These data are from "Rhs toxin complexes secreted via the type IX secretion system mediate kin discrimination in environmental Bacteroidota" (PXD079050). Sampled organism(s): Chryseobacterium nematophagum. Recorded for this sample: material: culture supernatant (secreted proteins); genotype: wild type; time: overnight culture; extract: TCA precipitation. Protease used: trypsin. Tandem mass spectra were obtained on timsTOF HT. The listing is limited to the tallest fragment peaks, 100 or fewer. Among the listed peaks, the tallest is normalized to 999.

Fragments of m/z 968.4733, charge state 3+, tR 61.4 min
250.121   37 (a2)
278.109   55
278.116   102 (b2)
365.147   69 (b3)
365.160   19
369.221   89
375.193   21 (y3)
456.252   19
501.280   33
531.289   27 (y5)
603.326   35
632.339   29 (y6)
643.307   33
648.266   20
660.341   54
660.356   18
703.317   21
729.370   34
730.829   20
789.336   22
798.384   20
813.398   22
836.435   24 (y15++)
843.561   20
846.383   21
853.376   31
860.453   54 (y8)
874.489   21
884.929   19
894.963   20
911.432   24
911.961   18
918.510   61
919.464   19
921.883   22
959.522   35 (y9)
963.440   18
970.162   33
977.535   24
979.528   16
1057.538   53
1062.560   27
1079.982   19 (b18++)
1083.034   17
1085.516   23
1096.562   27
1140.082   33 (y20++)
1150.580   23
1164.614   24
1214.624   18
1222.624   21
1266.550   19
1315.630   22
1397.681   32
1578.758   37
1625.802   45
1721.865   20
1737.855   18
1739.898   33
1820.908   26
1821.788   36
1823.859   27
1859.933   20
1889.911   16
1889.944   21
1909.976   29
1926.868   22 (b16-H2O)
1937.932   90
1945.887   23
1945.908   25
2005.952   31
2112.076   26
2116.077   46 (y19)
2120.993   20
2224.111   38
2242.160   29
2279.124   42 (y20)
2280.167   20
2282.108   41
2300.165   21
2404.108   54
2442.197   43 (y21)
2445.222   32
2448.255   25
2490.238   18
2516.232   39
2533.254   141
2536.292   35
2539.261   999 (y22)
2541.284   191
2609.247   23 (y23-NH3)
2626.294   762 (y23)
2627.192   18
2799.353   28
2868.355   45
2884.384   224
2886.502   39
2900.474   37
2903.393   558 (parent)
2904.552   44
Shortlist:
- NYSPYYN[Deamidated]TIDDLKDQIVDLTVGNNK, 50%
- NYSPYYNTIDDLKDQ[Deamidated]IVDLTVGNNK, 45%
Too few site-determining ions to place the modification firmly.
Organism: Homo sapiens
Precursor neutral mass: 2902.398 Da